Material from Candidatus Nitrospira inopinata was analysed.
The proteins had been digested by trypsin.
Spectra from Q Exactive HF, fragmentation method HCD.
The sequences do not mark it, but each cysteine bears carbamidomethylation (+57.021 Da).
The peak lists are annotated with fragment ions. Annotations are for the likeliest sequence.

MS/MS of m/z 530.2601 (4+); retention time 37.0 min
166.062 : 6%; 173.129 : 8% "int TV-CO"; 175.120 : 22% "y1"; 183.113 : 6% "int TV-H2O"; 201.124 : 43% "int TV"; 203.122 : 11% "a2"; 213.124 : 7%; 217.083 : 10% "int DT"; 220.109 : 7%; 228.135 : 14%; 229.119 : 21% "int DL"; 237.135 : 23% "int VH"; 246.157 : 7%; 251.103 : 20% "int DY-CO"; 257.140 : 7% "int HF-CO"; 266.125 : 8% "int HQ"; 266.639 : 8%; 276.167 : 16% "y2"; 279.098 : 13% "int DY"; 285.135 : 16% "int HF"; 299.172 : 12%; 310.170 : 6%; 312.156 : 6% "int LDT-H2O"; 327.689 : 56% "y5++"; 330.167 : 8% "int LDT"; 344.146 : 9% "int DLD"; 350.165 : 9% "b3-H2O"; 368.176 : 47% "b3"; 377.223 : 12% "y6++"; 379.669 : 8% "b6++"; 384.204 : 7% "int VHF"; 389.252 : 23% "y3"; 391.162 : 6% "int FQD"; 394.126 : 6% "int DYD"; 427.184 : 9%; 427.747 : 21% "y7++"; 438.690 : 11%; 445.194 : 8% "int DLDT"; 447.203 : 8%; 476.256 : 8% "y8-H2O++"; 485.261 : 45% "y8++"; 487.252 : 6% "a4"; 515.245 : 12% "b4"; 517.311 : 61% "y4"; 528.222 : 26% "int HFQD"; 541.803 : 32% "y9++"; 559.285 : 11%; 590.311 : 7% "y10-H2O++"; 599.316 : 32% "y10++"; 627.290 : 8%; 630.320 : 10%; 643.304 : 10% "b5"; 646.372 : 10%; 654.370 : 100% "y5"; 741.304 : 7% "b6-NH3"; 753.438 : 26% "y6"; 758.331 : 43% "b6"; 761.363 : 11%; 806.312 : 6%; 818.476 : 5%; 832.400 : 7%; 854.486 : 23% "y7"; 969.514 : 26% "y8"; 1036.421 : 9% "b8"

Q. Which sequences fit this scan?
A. {"MVHFQDYDLDTVHQITR": 0.99}

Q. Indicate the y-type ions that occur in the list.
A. y1, y2, y3, y4, y5, y6, y7, y8, y9 and y10.

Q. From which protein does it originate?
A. Nitrite oxidoreductase, alpha subunit (nxrA, A0A0S4KRS1), residues 487 to 503.